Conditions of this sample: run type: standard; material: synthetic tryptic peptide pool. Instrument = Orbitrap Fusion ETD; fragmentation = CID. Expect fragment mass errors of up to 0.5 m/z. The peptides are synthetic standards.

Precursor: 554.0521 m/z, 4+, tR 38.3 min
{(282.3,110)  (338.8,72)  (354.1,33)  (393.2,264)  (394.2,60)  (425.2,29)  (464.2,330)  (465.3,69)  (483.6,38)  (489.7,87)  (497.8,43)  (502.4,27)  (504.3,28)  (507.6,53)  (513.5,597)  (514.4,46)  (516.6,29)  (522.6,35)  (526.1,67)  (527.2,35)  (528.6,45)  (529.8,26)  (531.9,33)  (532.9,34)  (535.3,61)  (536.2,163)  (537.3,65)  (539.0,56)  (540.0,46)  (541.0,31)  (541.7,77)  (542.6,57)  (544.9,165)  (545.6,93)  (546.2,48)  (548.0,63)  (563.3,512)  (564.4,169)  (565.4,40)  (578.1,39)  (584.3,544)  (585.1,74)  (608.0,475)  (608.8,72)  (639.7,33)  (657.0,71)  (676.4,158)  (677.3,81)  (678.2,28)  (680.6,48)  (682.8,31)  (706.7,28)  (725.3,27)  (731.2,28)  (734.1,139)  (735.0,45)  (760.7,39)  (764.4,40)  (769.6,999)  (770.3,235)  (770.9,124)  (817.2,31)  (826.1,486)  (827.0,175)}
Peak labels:
b16(2+): 769.6
b16(3+): 513.5
b18(3+): 584.3
y5: 563.3
b17(2+): 826.1
b19(3+): 608.0
y4: 464.2
y3: 393.2
y5 isotope: 564.4
y6: 676.4
b15(2+): 734.1
y5(2+): 282.3
b15(3+): 489.7
y6 isotope: 677.3
y4 isotope: 465.3
y3 isotope: 394.2
Top candidate: HVASLAKPGTFAGNDAIVAFAR [0.90]
Chemical formula: C100H157N29O28; Calculated monoisotopic mass: 2212.1753 Da; Mass error: +1.8 ppm; Intensity explained: 64%; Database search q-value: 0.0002; Precursor neutral mass: 2212.179 Da; Residues the ladder does not order: H1-D15, F20-R22